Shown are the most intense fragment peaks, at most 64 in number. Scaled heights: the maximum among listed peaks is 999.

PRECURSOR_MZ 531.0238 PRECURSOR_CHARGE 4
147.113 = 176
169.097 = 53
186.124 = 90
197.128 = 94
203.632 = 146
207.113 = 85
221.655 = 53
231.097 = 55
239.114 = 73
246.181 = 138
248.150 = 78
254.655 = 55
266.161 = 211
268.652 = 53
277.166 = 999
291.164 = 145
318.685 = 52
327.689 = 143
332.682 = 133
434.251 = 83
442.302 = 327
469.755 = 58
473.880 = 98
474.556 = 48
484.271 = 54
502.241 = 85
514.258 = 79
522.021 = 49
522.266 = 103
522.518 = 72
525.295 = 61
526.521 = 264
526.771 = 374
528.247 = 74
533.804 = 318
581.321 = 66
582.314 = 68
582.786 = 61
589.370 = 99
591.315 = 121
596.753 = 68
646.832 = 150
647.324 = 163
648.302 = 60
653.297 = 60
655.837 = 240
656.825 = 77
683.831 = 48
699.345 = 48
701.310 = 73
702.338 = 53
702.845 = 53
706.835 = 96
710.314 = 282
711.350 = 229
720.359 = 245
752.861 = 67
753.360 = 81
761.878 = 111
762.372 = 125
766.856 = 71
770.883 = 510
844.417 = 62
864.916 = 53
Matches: unidentified

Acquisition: The study covers Homo sapiens and Mus musculus. Proteins were proteolysed with trypsin. Instrument for these spectra: Q Exactive.